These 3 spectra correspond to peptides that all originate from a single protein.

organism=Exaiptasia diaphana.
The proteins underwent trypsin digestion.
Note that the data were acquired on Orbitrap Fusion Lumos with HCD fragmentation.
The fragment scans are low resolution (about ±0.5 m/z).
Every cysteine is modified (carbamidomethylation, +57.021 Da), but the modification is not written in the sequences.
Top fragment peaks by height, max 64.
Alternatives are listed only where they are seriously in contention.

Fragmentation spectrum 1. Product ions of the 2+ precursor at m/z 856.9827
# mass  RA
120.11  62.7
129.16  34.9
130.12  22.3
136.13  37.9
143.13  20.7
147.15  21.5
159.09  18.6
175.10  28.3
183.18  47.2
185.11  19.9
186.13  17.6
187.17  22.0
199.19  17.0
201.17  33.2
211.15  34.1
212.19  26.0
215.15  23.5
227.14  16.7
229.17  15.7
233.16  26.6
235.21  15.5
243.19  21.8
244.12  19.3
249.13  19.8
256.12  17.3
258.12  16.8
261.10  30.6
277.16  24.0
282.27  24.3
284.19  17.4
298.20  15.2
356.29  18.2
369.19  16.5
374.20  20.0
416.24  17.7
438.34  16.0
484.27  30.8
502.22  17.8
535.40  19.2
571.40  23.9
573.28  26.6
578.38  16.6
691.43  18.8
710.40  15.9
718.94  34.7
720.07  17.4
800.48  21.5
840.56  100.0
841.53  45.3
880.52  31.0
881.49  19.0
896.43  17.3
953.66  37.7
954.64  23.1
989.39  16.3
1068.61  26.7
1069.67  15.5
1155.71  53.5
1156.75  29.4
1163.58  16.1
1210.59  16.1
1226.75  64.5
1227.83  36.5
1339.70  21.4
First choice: FEPLASDLPTLLIQR - 0.99
Assignments: y1 = 175.10 | a2 = 249.13 | b2 = 277.16 | b3-H2O = 356.29 | b3 = 374.20 | y3 = 416.24 | y10++ = 578.38 | y13++ = 718.94 | y7 = 840.56 | y7 13C = 841.53 | y8 = 953.66 | y8 13C = 954.64 | y9 = 1068.61 | y9 13C = 1069.67 | y10 = 1155.71 | y10 13C = 1156.75 | y11 = 1226.75 | y11 13C = 1227.83 | y12 = 1339.70

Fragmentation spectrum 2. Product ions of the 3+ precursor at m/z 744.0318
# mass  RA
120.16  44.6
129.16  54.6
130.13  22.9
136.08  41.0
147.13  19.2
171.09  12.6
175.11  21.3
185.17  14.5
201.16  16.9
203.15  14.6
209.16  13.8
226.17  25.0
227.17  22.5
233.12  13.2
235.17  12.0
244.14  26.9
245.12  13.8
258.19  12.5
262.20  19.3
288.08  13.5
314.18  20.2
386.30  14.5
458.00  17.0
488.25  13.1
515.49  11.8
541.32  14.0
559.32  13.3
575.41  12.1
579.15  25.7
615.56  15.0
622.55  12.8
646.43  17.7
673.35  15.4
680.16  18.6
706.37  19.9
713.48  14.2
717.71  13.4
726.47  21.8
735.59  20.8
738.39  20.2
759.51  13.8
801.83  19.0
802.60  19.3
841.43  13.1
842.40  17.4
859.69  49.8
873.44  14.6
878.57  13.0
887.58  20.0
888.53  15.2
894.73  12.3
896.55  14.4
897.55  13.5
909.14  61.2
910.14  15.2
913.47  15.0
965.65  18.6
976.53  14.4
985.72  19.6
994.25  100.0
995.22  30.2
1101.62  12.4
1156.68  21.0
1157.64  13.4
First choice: DKGLVDEDEEADILDEIRR - 0.99
Assignments: y1 = 175.11 | b2-H2O = 226.17 | b2 = 244.14 | y2-NH3 = 314.18 | y7++ = 458.00 | y8++ = 515.49 | y10++ = 615.56 | prec-H2O+++ = 738.39 | y13++ = 801.83 | y14++ = 859.69 | y7-H2O = 896.55 | y15++ = 909.14 | y16++ = 965.65 | y17++ = 994.25

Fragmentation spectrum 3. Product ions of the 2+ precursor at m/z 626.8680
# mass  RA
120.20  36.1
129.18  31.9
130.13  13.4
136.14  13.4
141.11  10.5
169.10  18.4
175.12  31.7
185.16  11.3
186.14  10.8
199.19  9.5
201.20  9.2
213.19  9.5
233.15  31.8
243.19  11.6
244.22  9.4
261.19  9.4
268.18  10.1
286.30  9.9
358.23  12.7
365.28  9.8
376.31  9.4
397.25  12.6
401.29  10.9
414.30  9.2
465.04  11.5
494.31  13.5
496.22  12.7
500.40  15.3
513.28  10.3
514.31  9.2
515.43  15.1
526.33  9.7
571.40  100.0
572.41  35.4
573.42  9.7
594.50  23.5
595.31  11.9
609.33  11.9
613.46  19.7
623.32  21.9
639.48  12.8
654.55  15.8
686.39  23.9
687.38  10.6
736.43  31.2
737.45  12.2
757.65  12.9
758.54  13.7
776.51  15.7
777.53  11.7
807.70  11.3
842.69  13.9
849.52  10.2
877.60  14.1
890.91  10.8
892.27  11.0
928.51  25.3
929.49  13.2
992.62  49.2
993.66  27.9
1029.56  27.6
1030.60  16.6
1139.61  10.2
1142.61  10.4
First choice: LFDTYIVLLR - 0.99
Assignments: Imm-F = 120.20 | Imm-Y = 136.14 | y1 = 175.12 | a2 = 233.15 | b2-H2O = 243.19 | b2 = 261.19 | b3-H2O = 358.23 | b3 = 376.31 | y3 = 401.29 | y4 = 500.40 | y5 = 613.46 | y6 = 776.51 | y7 = 877.60 | y8 = 992.62 | y8 13C = 993.66 | y9 = 1139.61

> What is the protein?
Uncharacterized protein (A0A913XZA3).